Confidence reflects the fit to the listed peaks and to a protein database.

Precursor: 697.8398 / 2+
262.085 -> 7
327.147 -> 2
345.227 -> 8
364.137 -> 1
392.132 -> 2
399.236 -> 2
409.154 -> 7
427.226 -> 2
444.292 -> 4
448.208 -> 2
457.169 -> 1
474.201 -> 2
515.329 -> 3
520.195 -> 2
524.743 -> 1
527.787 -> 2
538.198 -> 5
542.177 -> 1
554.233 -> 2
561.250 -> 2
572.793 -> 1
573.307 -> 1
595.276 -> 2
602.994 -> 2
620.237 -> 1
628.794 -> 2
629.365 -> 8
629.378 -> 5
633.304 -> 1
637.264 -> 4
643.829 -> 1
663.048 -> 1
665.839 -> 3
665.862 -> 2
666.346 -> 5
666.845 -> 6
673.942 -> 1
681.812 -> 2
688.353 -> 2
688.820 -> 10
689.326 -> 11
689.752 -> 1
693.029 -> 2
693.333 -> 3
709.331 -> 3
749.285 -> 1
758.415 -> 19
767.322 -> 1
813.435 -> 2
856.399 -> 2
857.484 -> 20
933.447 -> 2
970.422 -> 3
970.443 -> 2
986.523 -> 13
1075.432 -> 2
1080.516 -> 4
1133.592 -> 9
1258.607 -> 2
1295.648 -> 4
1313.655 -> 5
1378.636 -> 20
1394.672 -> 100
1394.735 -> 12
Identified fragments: 345.227 y3; 444.292 y4; 515.329 y5; 629.378 y6; 758.415 y7; 857.484 y8; 986.523 y9; 1133.592 y10; 262.085 b2; 409.154 b3; 538.198 b4; 637.264 b5; 392.132 b3-NH3; 474.201 b4-CH4SO; 620.237 b5-NH3; 749.285 b6-NH3; 665.839 parent-CH4SO++; 689.326 parent-NH3++; 1394.672 parent
Top hit: M(+15.99)NFEVENAVLGR, probability 99%
Modifications: oxidation on M1; Elemental formula: C59H95N17O20S; Monoisotopic mass: 1393.6660 Da; Mass error: -0.7 ppm; Cleavages seen: 8 of 11; From protein: Coagulation factor XIII A chain (F13A1, F1MW44); Protein's organism: Bos taurus; Neutral mass: 1393.665 Da

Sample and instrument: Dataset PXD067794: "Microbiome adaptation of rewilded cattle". Source organism: Bos taurus. Sample conditions: material: feces; setting: rewilded free-ranging herd, forest and coastal foraging; extract: microbial cell protein, in-gel tryptic digest. Protease used: trypsin. Measurements were performed with timsTOF Pro as the instrument.